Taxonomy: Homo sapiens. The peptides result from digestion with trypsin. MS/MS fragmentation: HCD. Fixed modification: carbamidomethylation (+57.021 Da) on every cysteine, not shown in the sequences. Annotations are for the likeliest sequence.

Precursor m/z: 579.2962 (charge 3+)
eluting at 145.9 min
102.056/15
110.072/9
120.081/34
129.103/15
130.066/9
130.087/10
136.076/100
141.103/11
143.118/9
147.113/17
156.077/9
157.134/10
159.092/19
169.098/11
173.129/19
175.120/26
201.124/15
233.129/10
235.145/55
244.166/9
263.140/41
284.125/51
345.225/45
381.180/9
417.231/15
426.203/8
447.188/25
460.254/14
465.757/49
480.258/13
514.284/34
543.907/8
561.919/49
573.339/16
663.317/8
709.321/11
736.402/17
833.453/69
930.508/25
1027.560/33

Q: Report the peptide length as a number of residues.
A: Its length is 15 residues.

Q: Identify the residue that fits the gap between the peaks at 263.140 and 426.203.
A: The distance between the peaks is 163.063, which fits the residue mass of tyrosine (Y), 163.063.

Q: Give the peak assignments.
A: y1 +R = 175.120; y3 +GI = 345.225; y4 +D = 460.254; y5 +I = 573.339; y6 +Y = 736.402; y7 +P = 833.453; y7(2+) = 417.231; y8 +P = 930.508; y8(2+) = 465.757; y9 +P = 1027.560; y9(2+) = 514.284; b2 +VY = 263.140; b3 +Y = 426.203; b6 +PAD = 709.321; a2 = 235.145; int. PA-CO = 141.103; int. PA = 169.098; int. PAD = 284.125; int. PADP = 381.180; int. YPAD = 447.188; imm Y = 136.076

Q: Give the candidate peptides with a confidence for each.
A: VYYPADPPPYIDGIR (confidence 0.99)